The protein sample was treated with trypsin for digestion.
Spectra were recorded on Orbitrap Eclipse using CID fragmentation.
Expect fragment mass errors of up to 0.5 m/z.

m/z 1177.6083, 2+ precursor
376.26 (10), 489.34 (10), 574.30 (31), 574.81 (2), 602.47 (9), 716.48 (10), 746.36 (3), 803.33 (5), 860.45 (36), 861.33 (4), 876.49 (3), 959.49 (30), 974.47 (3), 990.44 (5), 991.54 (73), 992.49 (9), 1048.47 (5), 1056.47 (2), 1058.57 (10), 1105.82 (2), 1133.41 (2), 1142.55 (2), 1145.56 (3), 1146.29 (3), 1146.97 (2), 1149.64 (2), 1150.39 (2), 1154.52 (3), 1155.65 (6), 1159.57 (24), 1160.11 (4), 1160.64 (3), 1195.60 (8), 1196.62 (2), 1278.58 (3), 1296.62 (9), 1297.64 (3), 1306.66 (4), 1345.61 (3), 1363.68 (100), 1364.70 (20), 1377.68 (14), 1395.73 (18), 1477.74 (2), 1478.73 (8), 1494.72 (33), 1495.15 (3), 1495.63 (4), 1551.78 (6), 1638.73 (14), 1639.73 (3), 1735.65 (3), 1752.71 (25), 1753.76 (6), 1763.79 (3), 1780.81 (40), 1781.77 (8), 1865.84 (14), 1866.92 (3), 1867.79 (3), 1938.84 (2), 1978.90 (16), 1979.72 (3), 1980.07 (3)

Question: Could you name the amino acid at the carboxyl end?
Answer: It is arginine (R).

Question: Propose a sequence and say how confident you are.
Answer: (+304.21)-ALLNC(+57.02)DGFTVVGGGDSAAAVR (prob. 99%)

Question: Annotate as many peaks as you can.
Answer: 1363.68 -> y15; 991.54 -> b6; 1780.81 -> b15; 860.45 -> y10; 1494.72 -> b11; 574.30 -> y6; 959.49 -> y11; 1752.71 -> y18; 1159.57 -> y13; 1364.70 -> y15 13C; 1395.73 -> b10; 1978.90 -> y20; 1865.84 -> y19; 1638.73 -> y17; 1377.68 -> b10-H2O; 1058.57 -> y12; 376.26 -> b1; 716.48 -> b4; 489.34 -> b2; 1296.62 -> b9; 602.47 -> b3; 992.49 -> b6 13C; 1478.73 -> y16; 1781.77 -> b15 13C; 1195.60 -> b8; 1551.78 -> b12; 1753.76 -> y18 13C; 803.33 -> y9; 1048.47 -> b7; 1306.66 -> y14; 861.33 -> y10 13C; 1345.61 -> y15-H2O; 746.36 -> y8; 1278.58 -> b9-H2O; 1979.72 -> y20 13C; 1763.79 -> b15-NH3; 876.49 -> b5; 1297.64 -> b9 13C; 974.47 -> b6-NH3; 1639.73 -> y17 13C; 1866.92 -> y19 13C; 1196.62 -> b8 13C; 1477.74 -> b11-NH3; 1142.55 -> y13-NH3; 1938.84 -> b17

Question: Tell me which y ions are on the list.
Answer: y6, y8, y9, y10, y11, y12, y13, y14, y15, y16, y17, y18, y19 and y20.

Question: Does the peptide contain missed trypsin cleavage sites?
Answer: No site was missed.

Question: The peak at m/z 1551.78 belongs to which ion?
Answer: m/z 1551.78 corresponds to b12, i.e. the first 12 residues (ALLNCDGFTVVG), charge 1+.